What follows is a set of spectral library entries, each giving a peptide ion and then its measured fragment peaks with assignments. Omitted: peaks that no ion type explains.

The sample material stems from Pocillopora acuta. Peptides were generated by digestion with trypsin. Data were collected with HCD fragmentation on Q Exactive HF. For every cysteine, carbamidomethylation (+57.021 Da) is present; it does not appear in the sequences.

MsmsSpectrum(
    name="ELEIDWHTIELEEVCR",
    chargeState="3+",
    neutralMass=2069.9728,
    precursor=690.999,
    mz=np.array([159.0916, 175.1193, 215.1390, 225.1233, 243.1336, 324.1459, 354.1656, 434.2179, 439.1730, 563.2600, 634.3068, 643.3149, 727.8454, 736.3533, 793.8661, 805.3873, 850.4083, 905.9310, 934.4304, 1047.5155, 1148.5615]),
    I=np.array([211, 406, 999, 318, 329, 196, 230, 245, 166, 470, 304, 297, 203, 229, 174, 501, 196, 190, 576, 407, 710]),
    ion=["immonium W", "y1", "a2", "b2-H2O", "b2", "int WH", "b3-H2O", "y3", "int DWH", "y4", "y10-H2O++", "y10++", "y11-NH3++", "y11++", "y12++", "y6", "y13++", "y14-H2O++", "y7", "y8", "y9"]
)
Estimated probability: 99%

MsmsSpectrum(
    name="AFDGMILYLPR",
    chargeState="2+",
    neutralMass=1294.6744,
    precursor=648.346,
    mz=np.array([120.0810, 136.0757, 175.1191, 191.1178, 219.1133, 255.1453, 272.1714, 304.0940, 385.2574, 548.3206, 661.4045, 774.4897, 905.5273, 962.5455, 1077.5767]),
    I=np.array([999, 420, 195, 378, 129, 79, 142, 97, 81, 173, 324, 268, 73, 178, 288]),
    ion=["immonium F", "immonium Y", "y1", "a2", "b2", "y2-NH3", "y2", "int DGM", "y3", "y4", "y5", "y6", "y7", "y8", "y9"]
)
Estimated probability: 99%

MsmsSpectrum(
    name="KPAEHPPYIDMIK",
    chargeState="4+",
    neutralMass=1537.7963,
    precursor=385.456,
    mz=np.array([110.0715, 129.1022, 130.0858, 136.0755, 147.1126, 260.1964, 330.6768, 379.2017, 391.2379, 460.7347, 506.2639, 546.2683, 563.2927]),
    I=np.array([999, 957, 256, 483, 477, 379, 222, 230, 227, 525, 477, 143, 736]),
    ion=["immonium H", "y1-H2O", "y1-NH3", "immonium Y", "y1", "y2", "b6++", "b7++", "y3", "b8++", "y4", "b5-NH3", "b5"]
)
Estimated probability: 99%

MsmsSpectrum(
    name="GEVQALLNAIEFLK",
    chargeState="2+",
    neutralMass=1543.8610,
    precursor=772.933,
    mz=np.array([120.0810, 129.1023, 130.0864, 147.1126, 159.0767, 187.0712, 199.1805, 227.1752, 228.1341, 286.1392, 299.1715, 407.2655, 536.3093, 649.3929, 720.4316, 834.4734, 947.5569, 1060.6392, 1131.6740, 1242.7163, 1259.7362]),
    I=np.array([999, 490, 176, 332, 167, 603, 185, 172, 440, 282, 237, 241, 332, 175, 181, 529, 661, 445, 588, 165, 166]),
    ion=["immonium F", "y1-H2O", "y1-NH3", "y1", "a2", "b2", "int LL-CO", "int LL", "int VQ", "b3", "int VQA", "y3", "y4", "y5", "y6", "y7", "y8", "y9", "y10", "y11-NH3", "y11"]
)
Estimated probability: 90%